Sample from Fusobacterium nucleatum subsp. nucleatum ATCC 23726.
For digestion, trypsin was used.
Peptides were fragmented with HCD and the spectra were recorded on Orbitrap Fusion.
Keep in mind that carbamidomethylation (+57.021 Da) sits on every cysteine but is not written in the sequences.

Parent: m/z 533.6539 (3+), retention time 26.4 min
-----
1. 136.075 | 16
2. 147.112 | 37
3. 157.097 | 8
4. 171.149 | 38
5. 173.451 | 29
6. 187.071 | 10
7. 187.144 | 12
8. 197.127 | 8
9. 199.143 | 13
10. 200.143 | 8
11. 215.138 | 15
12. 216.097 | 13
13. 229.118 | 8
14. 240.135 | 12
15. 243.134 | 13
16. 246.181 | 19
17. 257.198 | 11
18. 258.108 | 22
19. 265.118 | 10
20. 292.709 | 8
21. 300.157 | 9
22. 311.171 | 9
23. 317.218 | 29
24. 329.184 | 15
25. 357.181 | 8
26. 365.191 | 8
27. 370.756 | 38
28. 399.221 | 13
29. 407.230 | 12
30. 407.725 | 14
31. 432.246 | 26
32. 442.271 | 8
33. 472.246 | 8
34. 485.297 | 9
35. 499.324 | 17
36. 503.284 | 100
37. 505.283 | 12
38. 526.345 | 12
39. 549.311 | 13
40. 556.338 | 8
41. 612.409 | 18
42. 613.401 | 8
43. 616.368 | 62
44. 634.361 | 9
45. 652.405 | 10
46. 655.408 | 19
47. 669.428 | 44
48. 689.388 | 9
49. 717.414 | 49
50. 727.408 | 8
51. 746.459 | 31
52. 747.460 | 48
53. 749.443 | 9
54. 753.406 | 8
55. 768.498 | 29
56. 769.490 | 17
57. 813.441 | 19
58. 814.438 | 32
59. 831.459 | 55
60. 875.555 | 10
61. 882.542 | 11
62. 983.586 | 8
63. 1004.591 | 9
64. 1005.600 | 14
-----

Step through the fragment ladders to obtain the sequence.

The neutral mass is 1597.940 Da for the 3+ precursor at m/z 533.6539.

y ions in order from the C-terminus, measured from water plus a proton (19.018):
y1 147.112: +128.094 = K
y2 246.181: +99.069 = V
y3 317.218: +71.037 = A
y4 432.246: +115.028 = D
y5 503.284: +71.038 = A
y6 616.368: +113.084 = L/I
y7 717.414: +101.046 = T
y8 831.459: +114.045 = N
MH+ minus the last y ion: 767.49 = residues left unassigned

b series, N-terminal end first, starting from the mass of a proton (1.007):
b2 257.198: +256.191 = a mass that would fit K + K
b4 499.324: +242.126 = maybe E + L/I, or K + N; order not shown
b5 612.409: +113.085 = L/I
b6 669.428: +57.019 = G
b7 768.498: +99.070 = V
b8 882.542: +114.044 = N
b9 983.586: +101.044 = T

These singly charged ions give only part of the sequence: <gap 256.191><gap 242.126>LGVNTLADAVK. L stands for leucine or isoleucine, which have the same mass.

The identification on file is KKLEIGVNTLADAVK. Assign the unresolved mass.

KK weighs 256.190, for the gap of 256.191.
LE weighs 242.127, for the gap of 242.126.
Peptide mass: 1597.940 Da (calculated).

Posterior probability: 0.99
Peak labels: 147.11 y1, 246.18 y2, 317.22 y3, 432.25 y4, 503.28 y5, 616.37 y6, 717.41 y7, 831.46 y8, 257.20 b2, 499.32 b4, 612.41 b5, 669.43 b6, 768.50 b7, 882.54 b8, 983.59 b9, 813.44 y8-H2O, 814.44 y8-NH3, 407.23 y8-H2O++, 652.41 b6-NH3, 157.10 internal GV, 187.07 internal AD, 187.14 internal TL-CO, 197.13 internal TL-H2O, 215.14 internal TL, 216.10 internal NT, 243.13 internal LE, 258.11 internal ADA, 300.16 internal EIG, 311.17 internal NTL-H2O, 329.18 internal NTL, 399.22 internal EIGV